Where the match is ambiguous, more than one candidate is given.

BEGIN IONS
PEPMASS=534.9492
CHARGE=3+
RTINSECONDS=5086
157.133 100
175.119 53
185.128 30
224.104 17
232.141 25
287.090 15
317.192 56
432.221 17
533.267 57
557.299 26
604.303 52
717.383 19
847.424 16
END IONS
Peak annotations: 175.119 = y1 +R, 317.192 = y3 +AA, 432.221 = y4 +D, 533.267 = y5 +T, 604.303 = y6 +A, 717.383 = y7 +L, 185.128 = b2 +AL, 557.299 = y11-H2O^2+, 157.133 = a2
Interpretation: ALEGTTAIELATDAAR
Confidence: 90%
Modified residues: none | Chemical formula: C67H115N19O26 | Calculated monoisotopic mass: 1601.8261 Da | Error: -0.2 ppm | Cleavages seen: 7 of 15 | Neutral mass: 1601.826 Da | Residues whose order the peaks leave open: A1-L2, E3-E9

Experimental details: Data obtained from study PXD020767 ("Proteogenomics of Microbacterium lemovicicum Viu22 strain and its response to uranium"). Taxon: Microbacterium sp. LEw-1055. The sample: strain: Viu22. Digestion of the proteins employed trypsin. The spectra were recorded on Q Exactive HF.